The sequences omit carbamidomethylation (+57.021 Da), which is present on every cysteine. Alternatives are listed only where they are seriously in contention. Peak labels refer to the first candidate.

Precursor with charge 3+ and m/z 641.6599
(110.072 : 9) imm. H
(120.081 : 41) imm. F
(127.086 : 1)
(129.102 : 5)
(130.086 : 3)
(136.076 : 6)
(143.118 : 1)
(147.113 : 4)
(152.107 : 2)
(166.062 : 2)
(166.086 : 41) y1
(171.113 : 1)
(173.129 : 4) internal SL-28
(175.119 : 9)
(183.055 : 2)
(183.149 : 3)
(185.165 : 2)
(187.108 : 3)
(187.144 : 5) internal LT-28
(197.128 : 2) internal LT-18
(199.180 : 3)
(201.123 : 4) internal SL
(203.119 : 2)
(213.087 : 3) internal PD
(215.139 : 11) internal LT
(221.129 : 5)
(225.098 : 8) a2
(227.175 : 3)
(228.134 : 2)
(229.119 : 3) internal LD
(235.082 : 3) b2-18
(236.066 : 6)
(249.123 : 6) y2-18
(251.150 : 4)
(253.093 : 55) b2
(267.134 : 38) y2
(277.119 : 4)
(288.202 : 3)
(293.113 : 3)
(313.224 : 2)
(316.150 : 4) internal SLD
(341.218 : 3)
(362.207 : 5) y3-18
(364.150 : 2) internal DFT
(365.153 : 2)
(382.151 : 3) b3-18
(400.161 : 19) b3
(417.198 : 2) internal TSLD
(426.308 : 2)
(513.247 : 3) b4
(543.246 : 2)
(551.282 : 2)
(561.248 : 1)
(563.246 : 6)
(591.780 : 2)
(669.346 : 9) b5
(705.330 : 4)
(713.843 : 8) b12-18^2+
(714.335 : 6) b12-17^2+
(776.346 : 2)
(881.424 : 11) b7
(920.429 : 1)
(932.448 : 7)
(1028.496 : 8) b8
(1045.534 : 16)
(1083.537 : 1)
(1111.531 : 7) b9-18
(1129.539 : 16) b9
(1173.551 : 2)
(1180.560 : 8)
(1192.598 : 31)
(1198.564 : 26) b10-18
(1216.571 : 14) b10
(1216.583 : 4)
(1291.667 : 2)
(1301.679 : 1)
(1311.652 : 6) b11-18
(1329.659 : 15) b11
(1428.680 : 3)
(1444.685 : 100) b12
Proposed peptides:
- DHFLRPDFTSLDVLTF (almost certain, 99%)
Formula: C90H131N21O26
Monoisotopic mass: 1921.9574 Da
Error: +0.2 ppm
Matched intensity: 73%
Cleavages seen: 12 of 15
Neutral mass: 1921.958 Da

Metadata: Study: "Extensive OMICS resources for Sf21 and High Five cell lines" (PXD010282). The study covers Spodoptera frugiperda and Trichoplusia ni. Recorded for this sample: strain: Sf21; material: cells; extract: tryptic peptides, high pH reversed-phase prefractionated; method: MaxQuant Andromeda peak list, HCD FTMS. The protein sample was treated with trypsin for digestion. Fragment peaks have been charge-reduced to 1+ wherever their charge could be determined.